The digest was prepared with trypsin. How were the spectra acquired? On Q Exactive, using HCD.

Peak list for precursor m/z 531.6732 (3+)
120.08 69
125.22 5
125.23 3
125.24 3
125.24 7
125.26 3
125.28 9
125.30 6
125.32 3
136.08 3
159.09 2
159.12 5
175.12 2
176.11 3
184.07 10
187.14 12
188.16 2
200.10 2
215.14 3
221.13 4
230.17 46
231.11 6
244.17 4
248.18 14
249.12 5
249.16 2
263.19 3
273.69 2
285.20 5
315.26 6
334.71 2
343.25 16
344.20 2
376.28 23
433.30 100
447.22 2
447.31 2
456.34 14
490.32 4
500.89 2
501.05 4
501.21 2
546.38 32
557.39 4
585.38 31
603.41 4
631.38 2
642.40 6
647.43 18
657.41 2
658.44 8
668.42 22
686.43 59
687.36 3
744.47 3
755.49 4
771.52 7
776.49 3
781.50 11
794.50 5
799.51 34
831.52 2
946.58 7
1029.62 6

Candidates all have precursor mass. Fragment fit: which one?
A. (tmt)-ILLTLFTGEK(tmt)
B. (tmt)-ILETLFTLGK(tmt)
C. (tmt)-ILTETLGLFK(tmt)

(tmt)-ILETLFTLGK(tmt), option B. Matched b and y ions: 3 for A, 12 for B and 5 for C.

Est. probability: 99%
Peak labels:
| m/z | ion |
|---|---|
| 120.08 | F immonium |
| 187.14 | int. TL-CO |
| 215.14 | int. TL |
| 221.13 | int. FT-CO |
| 230.17 | tag ion |
| 231.11 | int. FT-H2O |
| 249.12 | int. FT |
| 273.69 | y3++ |
| 315.26 | a1 |
| 343.25 | b1 |
| 376.28 | y1 |
| 433.30 | y2 |
| 456.34 | b2 |
| 546.38 | y3 |
| 557.39 | a3 |
| 585.38 | b3 |
| 647.43 | y4 |
| 658.44 | a4 |
| 668.42 | b4-H2O |
| 686.43 | b4 |
| 771.52 | a5 |
| 776.49 | y5-H2O |
| 781.50 | b5-H2O |
| 794.50 | y5 |
| 799.51 | b5 |
| 946.58 | b6 |
| 1029.62 | b7-H2O |